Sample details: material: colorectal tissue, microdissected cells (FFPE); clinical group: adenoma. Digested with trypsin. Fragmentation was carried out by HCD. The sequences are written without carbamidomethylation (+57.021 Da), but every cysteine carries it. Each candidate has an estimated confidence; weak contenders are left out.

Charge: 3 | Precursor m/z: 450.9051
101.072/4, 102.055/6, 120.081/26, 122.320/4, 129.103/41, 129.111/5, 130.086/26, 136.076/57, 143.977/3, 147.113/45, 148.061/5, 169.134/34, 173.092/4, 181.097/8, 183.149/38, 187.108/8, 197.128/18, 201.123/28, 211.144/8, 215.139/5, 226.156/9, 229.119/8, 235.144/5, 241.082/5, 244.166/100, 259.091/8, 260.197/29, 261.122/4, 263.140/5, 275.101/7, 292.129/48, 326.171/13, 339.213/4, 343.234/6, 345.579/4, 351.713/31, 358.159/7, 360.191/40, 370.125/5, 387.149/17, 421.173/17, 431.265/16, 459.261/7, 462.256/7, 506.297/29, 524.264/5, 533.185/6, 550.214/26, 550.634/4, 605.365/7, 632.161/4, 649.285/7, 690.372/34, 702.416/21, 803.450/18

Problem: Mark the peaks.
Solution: 147.11 y1+ +K; 244.17 y2+ +P; 343.23 y3+ +V; 506.30 y4+ +Y; 605.37 y5+ +V; 702.42 y6+ +P; 351.71 y6++; 292.13 b2+ +YQ; 421.17 b3+ +E; 550.21 b4+ +E; 649.29 b5+ +V; 129.10 y1-H2O+; 130.09 y1-NH3+; 226.16 y2-H2O+; 275.10 b2-NH3+; 533.19 b4-NH3+; 169.13 int(VP-CO); 197.13 int(VP); 201.12 int(EV-CO); 229.12 int(EV); 235.14 int(VY-CO); 241.08 int(EE-H2O); 259.09 int(EE); 263.14 int(VY); 326.17 int(EVP); 358.16 int(EEV); 360.19 int(PVY); 387.15 int(QEE); 459.26 int(VPVY); 101.07 immonium Q; 102.06 immonium E; 136.08 immonium Y

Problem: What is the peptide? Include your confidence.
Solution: YQEEVPVYVPK
Reliability: secure

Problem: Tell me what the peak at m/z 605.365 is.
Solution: The peak at m/z 605.365 comes from y5+, that is, the last 5 residues (VYVPK), charge 1+.

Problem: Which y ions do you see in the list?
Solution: y1, y2, y3, y4, y5 and y6.

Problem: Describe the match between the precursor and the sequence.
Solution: With a calculated m/z of 450.9028, the error comes to +5.0 ppm.

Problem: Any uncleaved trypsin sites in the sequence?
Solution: It has none.